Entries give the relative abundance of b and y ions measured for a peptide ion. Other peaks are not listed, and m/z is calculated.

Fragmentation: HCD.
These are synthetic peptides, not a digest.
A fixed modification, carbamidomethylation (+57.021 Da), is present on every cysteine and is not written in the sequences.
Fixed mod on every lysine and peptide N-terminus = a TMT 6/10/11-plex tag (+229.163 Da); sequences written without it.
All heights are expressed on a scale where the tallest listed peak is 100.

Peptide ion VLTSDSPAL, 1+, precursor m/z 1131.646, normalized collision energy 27
300.192; 8 <y3+> | 329.239; 19 <b1+> | 387.224; 2 <y4+>
442.323; 25 <b2+> | 543.370; 23 <b3+> | 630.402; 13 <b4+>
690.330; 2 <y7+> | 745.429; 100 <b5+> | 803.415; 7 <y8+>
832.461; 83 <b6+> | 929.514; 3 <b7+> | 1000.551; 21 <b8+>

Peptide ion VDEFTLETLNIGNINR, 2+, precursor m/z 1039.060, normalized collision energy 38
175.119; 33 <y1+> | 289.162; 11 <y2+> | 329.239; 37 <b1+>
402.246; 5 <y3+> | 444.266; 100 <b2+> | 516.289; 5 <y4+>
573.308; 72 <b3+> | 686.394; 13 <y6+> | 720.377; 30 <b4+>
752.910; 2 <y13++> | 800.437; 11 <y7+> | 821.424; 39 <b5+>
913.521; 11 <y8+> | 934.508; 19 <b6+> | 1014.569; 26 <y9+>
1063.551; 26 <b7+> | 1143.612; 13 <y10+> | 1164.599; 12 <b8+>
1256.696; 9 <y11+> | 1277.683; 4 <b9+> | 1357.743; 11 <y12+>
1391.726; 5 <b10+> | 1504.810; 9 <y13+> | 1633.854; 6 <y14+>
1748.881; 3 <y15+>

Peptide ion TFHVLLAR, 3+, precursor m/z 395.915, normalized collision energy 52
175.119; 47 <y1+> | 246.156; 9 <y2+> | 331.218; 100 <b1+>
359.240; 7 <y3+> | 472.324; 7 <y4+> | 478.286; 21 <b2+>
571.393; 2 <y5+>

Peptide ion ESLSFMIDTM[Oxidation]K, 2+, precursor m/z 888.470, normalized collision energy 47
359.213; 96 <b1+> | 376.276; 46 <y1+> | 446.245; 100 <b2+>
559.329; 47 <b3+> | 646.361; 70 <b4+> | 793.429; 30 <b5+>
924.470; 14 <b6+> | 1037.554; 3 <b7+> | 1152.581; 6 <b8+>

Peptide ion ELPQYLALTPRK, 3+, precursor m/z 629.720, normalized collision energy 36
315.218; 6 <y3++> | 359.213; 50 <b1+> | 365.742; 2 <y4++>
376.276; 14 <y1+> | 422.284; 4 <y5++> | 457.803; 4 <y6++>
472.297; 48 <b2+> | 514.345; 4 <y7++> | 569.350; 2 <b3+>
595.877; 4 <y8++> | 659.906; 6 <y9++> | 697.408; 42 <b4+>
708.432; 100 <y10++> | 730.477; 8 <y4+> | 756.443; 6 <b11++>
764.974; 34 <y11++> | 843.561; 12 <y5+> | 860.472; 34 <b5+>
914.598; 18 <y6+> | 973.556; 10 <b6+> | 1027.682; 10 <y7+>
1044.593; 16 <b7+> | 1157.677; 4 <b8+> | 1190.746; 10 <y8+>
1258.724; 10 <b9+> | 1318.804; 4 <y9+> | 1415.857; 8 <y10+>

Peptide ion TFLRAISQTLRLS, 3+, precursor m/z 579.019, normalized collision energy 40
106.050; 11 <y1+> | 219.134; 15 <y2+> | 331.218; 21 <b1+>
374.239; 59 <b4++> | 375.235; 12 <y3+> | 409.758; 12 <b5++>
466.300; 19 <b6++> | 478.286; 74 <b2+> | 488.319; 21 <y4+>
509.816; 24 <b7++> | 573.845; 64 <b8++> | 589.367; 40 <y5+>
591.370; 33 <b3+> | 624.369; 79 <b9++> | 680.911; 48 <b10++>
702.920; 19 <y12++> | 717.425; 26 <y6+> | 758.962; 9 <b11++>
804.457; 100 <y7+> | 917.541; 25 <y8+> | 988.579; 36 <y9+>

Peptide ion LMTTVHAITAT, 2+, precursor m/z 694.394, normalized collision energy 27
292.150; 1 <y3+> | 343.254; 1 <b1+> | 405.234; 1 <y4+>
456.762; 49 <b6++> | 476.271; 1 <y5+> | 492.281; 100 <b7++>
548.823; 42 <b8++> | 599.347; 29 <b9++> | 613.330; 4 <y6+>
634.865; 18 <b10++> | 676.390; 7 <b4+> | 775.459; 20 <b5+>
912.517; 6 <b6+> | 983.555; 3 <b7+> | 1096.639; 2 <b8+>

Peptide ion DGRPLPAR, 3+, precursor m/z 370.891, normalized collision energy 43
172.108; 10 <y3++> | 175.119; 100 <y1+> | 246.156; 11 <y2+>
277.176; 3 <y5++> | 279.664; 16 <b3++> | 328.190; 16 <b4++>
343.209; 74 <y3+> | 345.197; 42 <b1+> | 383.738; 18 <y7++>
384.732; 16 <b5++> | 402.219; 20 <b2+> | 433.258; 2 <b6++>
456.293; 12 <y4+> | 553.346; 39 <y5+>

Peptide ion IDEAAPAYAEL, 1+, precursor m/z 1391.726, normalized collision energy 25
343.254; 3 <b1+> | 458.281; 15 <b2+> | 587.324; 9 <b3+>
658.361; 26 <b4+> | 663.335; 15 <y6+> | 729.398; 100 <b5+>
734.372; 4 <y7+> | 826.451; 6 <b6+> | 897.488; 13 <b7+>
1060.551; 28 <b8+> | 1131.588; 20 <b9+> | 1260.631; 24 <b10+>